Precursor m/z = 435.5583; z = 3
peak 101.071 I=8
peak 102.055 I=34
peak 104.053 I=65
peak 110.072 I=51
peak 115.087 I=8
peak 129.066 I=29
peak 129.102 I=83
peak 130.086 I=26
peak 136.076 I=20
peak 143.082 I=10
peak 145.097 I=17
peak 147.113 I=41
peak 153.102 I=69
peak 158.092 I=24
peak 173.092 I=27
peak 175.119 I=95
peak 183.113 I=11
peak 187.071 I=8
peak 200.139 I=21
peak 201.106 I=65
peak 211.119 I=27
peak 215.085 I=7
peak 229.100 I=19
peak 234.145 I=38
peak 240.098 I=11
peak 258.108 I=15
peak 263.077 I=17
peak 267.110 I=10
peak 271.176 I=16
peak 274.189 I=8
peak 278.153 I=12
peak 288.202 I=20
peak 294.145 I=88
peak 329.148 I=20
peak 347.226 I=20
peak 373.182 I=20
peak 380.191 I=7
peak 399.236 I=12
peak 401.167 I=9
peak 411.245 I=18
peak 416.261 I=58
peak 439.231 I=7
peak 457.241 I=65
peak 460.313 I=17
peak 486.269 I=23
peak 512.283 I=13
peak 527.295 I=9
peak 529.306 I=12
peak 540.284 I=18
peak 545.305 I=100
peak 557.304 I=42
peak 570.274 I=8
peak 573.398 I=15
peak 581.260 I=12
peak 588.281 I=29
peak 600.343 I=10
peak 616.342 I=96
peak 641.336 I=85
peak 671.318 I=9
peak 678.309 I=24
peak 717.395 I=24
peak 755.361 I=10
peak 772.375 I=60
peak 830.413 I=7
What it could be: {"KAAGEMTAEQLR": 0.99}
Elemental formula: C53H93N17O19S
Theoretical neutral mass: 1303.6554 Da
Bonds covered: 9 of 11
Residues whose order the peaks leave open: K1-A2, G4-E5
Labelled peaks: immonium Q 101.071 | immonium E 102.055 | immonium M 104.053 | y1-NH3 158.092 | y1 175.119 | b2-NH3 183.113 | b2 200.139 | int. AGE-H2O 240.098 | int. AGE 258.108 | b3 271.176 | y2 288.202 | int. AEQ 329.148 | y3-NH3 399.236 | y3 416.261 | b5-H2O 439.231 | b5 457.241 | y4-H2O 527.295 | y4 545.305 | b6-H2O 570.274 | b6 588.281 | y5 616.342 | b7-H2O 671.318 | y6 717.395 | y7-H2O 830.413

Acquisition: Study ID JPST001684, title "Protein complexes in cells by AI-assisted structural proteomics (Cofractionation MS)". Material from Bacillus subtilis subsp. subtilis str. 168 was analysed. The enzyme used for digestion was trypsin. Instrument of acquisition: Q Exactive.